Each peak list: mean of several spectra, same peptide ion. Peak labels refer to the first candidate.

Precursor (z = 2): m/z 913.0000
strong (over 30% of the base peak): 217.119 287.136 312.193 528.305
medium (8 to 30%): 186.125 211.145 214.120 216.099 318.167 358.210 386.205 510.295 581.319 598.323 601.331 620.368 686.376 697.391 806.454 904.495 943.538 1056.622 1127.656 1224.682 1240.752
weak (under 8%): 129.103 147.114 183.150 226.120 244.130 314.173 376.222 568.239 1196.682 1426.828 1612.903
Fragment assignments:
  601.331 y5
  1127.656 y10
  358.210 y3-18
  186.125 a2
  1224.682 b12
  943.538 y8
  904.495 prec-17^2
  1240.752 y11
  1056.622 y9
  214.120 b2
  806.454 y15^2
  568.239 b6-17
  376.222 y3
  129.103 y1-18
  147.114 y1
  1196.682 a12
First choice: NVGENALAISRVPQTQK (99%)
Molecular formula: C77H133N25O26
Calculated mass: 1823.9854 Da
Protein: Bifunctional protein GlmU (glmU, P0ACC7)
Residues whose order the peaks leave open: N1-V2, G3-A6, S10-V12, P13-Q14, T15-Q16

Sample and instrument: The sample analysed here came from Escherichia coli. Fragmentation type: HCD.